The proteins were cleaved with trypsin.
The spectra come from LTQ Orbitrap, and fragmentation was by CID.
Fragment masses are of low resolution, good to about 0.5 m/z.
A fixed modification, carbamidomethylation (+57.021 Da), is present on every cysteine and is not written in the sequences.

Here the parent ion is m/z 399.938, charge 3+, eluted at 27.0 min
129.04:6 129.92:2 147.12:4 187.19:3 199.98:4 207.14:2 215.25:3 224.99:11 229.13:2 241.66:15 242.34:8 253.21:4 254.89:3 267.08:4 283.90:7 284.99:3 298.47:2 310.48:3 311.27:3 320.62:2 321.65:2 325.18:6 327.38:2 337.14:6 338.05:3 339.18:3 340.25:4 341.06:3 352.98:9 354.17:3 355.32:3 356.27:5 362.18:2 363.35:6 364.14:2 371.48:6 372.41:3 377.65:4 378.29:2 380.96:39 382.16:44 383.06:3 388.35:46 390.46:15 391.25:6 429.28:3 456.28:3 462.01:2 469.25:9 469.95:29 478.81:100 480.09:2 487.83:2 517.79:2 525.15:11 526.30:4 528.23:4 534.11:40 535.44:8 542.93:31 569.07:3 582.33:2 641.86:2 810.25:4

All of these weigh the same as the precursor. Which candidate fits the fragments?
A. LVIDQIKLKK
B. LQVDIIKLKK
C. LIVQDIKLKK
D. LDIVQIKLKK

B, sequence LQVDIIKLKK.

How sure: 99%
Assigned peaks: {"y8^2": 478.81, "y3": 388.35, "y9-H2O^2": 534.11, "y9^2": 542.93, "y8-H2O^2": 469.95, "b2-NH3": 224.99, "b2": 242.34, "y1": 147.12, "b4": 456.28}